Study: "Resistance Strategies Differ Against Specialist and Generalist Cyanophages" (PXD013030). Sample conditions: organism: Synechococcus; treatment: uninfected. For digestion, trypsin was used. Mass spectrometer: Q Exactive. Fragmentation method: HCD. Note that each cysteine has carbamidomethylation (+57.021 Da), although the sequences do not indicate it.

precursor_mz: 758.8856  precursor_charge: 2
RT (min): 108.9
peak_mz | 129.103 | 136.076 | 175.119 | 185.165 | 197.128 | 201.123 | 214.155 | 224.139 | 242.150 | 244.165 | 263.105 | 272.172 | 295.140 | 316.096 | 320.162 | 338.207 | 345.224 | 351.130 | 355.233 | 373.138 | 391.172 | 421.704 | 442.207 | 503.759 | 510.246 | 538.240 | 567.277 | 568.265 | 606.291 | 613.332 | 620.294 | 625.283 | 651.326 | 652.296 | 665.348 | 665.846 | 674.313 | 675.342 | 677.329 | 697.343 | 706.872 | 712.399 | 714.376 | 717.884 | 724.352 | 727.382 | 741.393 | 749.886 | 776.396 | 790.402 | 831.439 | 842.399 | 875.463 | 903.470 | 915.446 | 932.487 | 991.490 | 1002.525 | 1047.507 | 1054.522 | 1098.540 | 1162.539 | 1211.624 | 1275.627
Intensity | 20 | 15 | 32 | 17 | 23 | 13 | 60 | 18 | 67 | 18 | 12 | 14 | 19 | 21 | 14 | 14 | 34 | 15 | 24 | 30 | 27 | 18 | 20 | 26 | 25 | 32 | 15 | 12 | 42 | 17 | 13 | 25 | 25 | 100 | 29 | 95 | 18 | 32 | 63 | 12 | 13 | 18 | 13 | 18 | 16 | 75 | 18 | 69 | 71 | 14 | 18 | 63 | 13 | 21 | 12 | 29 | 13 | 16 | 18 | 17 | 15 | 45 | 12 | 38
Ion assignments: 244.165 (y2 +PK) | 606.291 (y6) | 677.329 (y7 +A) | 776.396 (y8 +V) | 875.463 (y9 +V) | 932.487 (y10 +G) | 1047.507 (y11 +D) | 1162.539 (y12 +D) | 1275.627 (y13 +I) | 242.150 (b2 +QL) | 355.233 (b3 +I) | 129.103 (y1-H2O) | 613.332 (y7-CH4SO) | 712.399 (y8-CH4SO) | 1098.540 (y12-CH4SO) | 1211.624 (y13-CH4SO) | 224.139 (b2-H2O) | 338.207 (b3-NH3) | 567.277 (b5-H2O) | 568.265 (b5-NH3) | 625.283 (b6-NH3) | 724.352 (b7-NH3) | 214.155 (a2) | 749.886 (parent-H2O^2+)
Leading candidate: QLIDDGVVAGGM[Oxidation]TPK
Probability: 0.99
Other possibilities: none
Modified residues: oxidation on M12
Formula: C64H109N17O23S
Error: -2.4 ppm
Intensity explained: 42%
Backbone bonds with an ion: 9 of 14
Precursor neutral mass: 1515.757 Da
Order not shown by the fragments: Q1-L2, G10-T13, P14-K15